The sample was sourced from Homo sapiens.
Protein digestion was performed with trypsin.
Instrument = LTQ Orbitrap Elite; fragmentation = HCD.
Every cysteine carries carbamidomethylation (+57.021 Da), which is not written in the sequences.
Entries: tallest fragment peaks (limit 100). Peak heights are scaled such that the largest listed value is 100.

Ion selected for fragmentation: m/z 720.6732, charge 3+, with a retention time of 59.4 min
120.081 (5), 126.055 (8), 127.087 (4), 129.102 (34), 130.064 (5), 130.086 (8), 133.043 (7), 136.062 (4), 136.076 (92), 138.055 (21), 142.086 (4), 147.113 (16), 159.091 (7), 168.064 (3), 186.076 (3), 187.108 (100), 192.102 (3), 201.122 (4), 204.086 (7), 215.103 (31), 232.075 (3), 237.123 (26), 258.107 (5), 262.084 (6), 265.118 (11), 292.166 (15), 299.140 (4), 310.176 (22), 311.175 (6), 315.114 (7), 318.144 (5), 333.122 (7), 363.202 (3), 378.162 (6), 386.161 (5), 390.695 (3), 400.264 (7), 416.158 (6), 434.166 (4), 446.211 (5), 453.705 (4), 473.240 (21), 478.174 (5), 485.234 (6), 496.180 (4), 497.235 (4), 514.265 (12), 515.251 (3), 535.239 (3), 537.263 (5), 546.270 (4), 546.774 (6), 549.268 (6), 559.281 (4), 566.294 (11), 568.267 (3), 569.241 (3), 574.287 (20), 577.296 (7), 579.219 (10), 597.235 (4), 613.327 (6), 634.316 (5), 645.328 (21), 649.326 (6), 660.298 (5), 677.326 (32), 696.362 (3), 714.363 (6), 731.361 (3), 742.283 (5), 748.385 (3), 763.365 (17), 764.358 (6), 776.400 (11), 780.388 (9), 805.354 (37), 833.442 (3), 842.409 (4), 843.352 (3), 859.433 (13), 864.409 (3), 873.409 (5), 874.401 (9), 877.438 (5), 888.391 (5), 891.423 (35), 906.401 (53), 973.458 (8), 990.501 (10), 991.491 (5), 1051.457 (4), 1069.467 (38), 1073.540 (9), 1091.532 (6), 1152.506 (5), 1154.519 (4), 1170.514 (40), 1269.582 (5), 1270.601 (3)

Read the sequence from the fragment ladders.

The precursor ion at m/z 720.6732 carries charge 3+, so its neutral mass is 2158.998 Da.

We read the y series from the C-terminus, starting from water plus a proton (19.018):
y1 147.113: +128.095 = K
y2 310.176: +163.063 = Y
y3 473.240: +163.064 = Y
y4 574.287: +101.047 = T
y5 645.328: +71.041 = A
y6 805.354: +160.026 = C(+57.02)
y7 906.401: +101.047 = T
y8 1069.467: +163.066 = Y
y9 1170.514: +101.047 = T
y10 1269.582: +99.068 = V
Going from the last y ion to the whole peptide (MH+): 890.42 = an unread stretch

For the b series, read from the N-terminus and start from a proton (1.007):
b2 215.103: +214.096 = possibly D + V (order not shown)
b3 378.162: +163.059 = Y
b5 577.296: +199.134 = possibly A + K (order not shown)
b6 634.316: +57.020 = G
b7 763.365: +129.049 = E
b8 891.423: +128.058 = Q
b9 990.501: +99.078 = V
b10 1091.532: +101.031 = T

These steps get as far as <gap 214.096>Y<gap 199.134>GEQVTYTCATYYK, leaving the gaps open.

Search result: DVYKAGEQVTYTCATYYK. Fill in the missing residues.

214.096: DV, 214.095 by calculation
199.134: KA, 199.132 by calculation
Total: 2158.988 Da calculated, 2158.998 Da from the precursor.

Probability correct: 0.99
Ion assignments: {"187.108": "a2", "136.076": "immonium Y", "906.401": "y7", "1170.514": "y9", "1069.467": "y8", "805.354": "y6", "891.423": "b8", "129.102": "y1-H2O", "215.103": "b2", "237.123": "y3^2", "310.176": "y2", "473.240": "y3", "645.328": "y5", "574.287": "y4", "763.365": "b7", "147.113": "y1", "292.166": "y2-H2O", "265.118": "TY internal", "990.501": "b9", "1073.540": "b10-H2O", "874.401": "b8-NH3", "130.086": "y1-NH3", "973.458": "y16^2", "333.122": "TCA internal", "133.043": "immonium C(cam)", "577.296": "b5", "315.114": "TCA-H2O internal", "1091.532": "b10", "378.162": "b3", "262.084": "TC internal", "537.263": "b10-H2O^2", "258.107": "EQ internal", "1152.506": "y9-H2O", "1269.582": "y10", "873.409": "b8-H2O", "634.316": "b6", "888.391": "y7-H2O", "446.211": "b8^2", "559.281": "b5-H2O", "453.705": "y7^2", "546.270": "b10^2", "1051.457": "y8-H2O", "201.122": "VT internal", "535.239": "y8^2", "363.202": "YKA internal", "232.075": "CA internal"}